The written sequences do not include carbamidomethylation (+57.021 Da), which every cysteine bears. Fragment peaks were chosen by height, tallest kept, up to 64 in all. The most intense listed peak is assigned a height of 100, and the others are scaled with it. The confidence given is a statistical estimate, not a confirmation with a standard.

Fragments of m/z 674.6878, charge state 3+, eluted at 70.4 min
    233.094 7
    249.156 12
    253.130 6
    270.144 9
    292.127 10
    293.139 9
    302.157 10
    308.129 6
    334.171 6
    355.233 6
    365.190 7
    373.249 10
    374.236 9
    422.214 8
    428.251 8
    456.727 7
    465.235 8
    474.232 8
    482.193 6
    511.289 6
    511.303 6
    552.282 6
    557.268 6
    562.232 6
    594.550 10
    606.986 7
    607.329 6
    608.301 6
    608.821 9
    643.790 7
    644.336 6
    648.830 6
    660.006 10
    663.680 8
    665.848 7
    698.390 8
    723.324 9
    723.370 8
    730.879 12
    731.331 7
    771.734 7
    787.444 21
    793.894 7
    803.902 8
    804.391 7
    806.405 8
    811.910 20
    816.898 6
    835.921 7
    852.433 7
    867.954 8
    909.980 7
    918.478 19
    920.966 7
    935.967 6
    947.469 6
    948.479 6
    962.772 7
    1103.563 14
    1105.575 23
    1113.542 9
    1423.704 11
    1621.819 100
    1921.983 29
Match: VSTIYQNIGVCYLHLNK
Confidence in the match: very high, 99%
Mods: only the fixed ones | Elemental formula: C91H144N24O26S | Calculated mass: 2021.0404 Da | Bonds covered: 10 of 16 | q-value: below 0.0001 | Taxon: Flavobacterium johnsoniae | Precursor neutral mass: 2021.042 Da | Stretches of unproven order: V1-S2, Y5-Q6, G9-V10, Y12-L13, L15-K17
Fragment ions: 270.144 -> b3-H2O; 365.190 -> internal-HLN; 374.236 -> y3; 465.235 -> internal-STIY; 511.303 -> y4; 552.282 -> y9++; 608.821 -> y10++; 665.848 -> y11++; 787.444 -> y6; 806.405 -> b7; 867.954 -> y14++; 909.980 -> y15-NH3++; 918.478 -> y15++; 947.469 -> y7; 948.479 -> y7 iso1; 1103.563 -> y9; 1621.819 -> y13

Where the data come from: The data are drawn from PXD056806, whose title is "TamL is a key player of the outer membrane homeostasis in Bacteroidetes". The biological material was derived from Flavobacterium johnsoniae. The sample: medium: CYE medium. The peptides come from proteins digested with trypsin. Recorded on timsTOF Pro.